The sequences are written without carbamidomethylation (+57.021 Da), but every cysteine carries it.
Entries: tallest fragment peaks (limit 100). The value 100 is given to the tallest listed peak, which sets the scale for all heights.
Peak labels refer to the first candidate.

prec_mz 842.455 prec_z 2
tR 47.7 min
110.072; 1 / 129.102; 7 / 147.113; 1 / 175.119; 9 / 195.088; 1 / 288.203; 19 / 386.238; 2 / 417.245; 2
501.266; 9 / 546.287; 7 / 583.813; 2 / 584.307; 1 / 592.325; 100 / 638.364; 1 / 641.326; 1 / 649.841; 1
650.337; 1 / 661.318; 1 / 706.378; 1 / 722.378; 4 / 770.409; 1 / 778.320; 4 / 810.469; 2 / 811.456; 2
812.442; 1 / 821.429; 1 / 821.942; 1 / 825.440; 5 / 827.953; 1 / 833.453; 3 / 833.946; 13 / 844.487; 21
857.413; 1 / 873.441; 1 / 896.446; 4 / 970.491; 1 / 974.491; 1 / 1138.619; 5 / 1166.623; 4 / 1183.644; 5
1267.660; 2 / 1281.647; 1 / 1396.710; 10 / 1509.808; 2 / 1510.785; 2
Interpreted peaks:
ion	m/z
y1	175.12
y2	288.20
b4	386.24
y3	417.25
b5	501.27
y4	546.29
y10-NH3^2+	583.81
y10^2+	592.33
internal-PVIGRD	638.36
y11-NH3^2+	641.33
y11^2+	649.84
y11^2+ iso1	650.34
y5	661.32
y12^2+	706.38
b8	810.47
precursor-H2O^2+	833.45
precursor-NH3^2+	833.95
y7-NH3	857.41
y8-NH3	970.49
b11	1138.62
y10-NH3	1166.62
y10	1183.64
b12	1267.66
y11-NH3	1281.65
b13	1396.71
Peptide: SGKLDPVIGRDEEIR, 99%
Calculated monoisotopic mass: 1682.8951 Da | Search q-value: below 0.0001 | Observed mass: 1682.895 Da

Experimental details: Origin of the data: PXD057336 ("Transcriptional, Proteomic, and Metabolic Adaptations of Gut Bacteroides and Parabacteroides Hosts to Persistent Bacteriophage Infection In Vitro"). The digestion used trypsin. Instrument used: Orbitrap Exploris 480. Fragmentation used: HCD.